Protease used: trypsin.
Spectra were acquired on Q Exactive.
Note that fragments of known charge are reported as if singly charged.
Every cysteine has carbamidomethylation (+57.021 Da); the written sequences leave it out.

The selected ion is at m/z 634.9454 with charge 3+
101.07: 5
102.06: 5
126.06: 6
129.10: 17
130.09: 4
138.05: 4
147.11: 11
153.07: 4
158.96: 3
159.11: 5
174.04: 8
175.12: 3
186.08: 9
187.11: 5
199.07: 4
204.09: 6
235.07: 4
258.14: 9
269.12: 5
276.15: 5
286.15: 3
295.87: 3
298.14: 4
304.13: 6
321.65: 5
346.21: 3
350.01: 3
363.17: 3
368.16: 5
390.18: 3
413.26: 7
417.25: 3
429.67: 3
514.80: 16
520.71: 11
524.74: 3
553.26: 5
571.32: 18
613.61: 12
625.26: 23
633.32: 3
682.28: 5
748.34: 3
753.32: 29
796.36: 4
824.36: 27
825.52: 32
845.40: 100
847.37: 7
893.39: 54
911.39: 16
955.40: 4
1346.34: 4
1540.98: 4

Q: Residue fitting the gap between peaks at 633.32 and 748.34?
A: They sit 115.02 apart, and that matches aspartate (D) (residue mass 115.03).

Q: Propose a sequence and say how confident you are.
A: ERHSDQASM[+15.9949]PDDTAAQK
Match probability: 0.99

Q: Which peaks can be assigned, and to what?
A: 147.11 [y1], 346.21 [y3], 417.25 [y4], 633.32 [y6], 748.34 [y7], 845.40 [y8], 286.15 [b2], 625.26 [b5], 753.32 [b6], 824.36 [b7], 911.39 [b8], 129.10 [y1-H2O], 130.09 [y1-NH3], 258.14 [y2-NH3], 269.12 [b2-NH3], 304.13 [b5-H2O²⁺], 368.16 [b6-H2O²⁺], 893.39 [b8-H2O], 520.71 [b9-H2O²⁺], 102.06 [a1], 613.61 [prec-CH4SO³⁺], 235.07 [internal-SM[+15.9949]], 101.07 [imm. Q]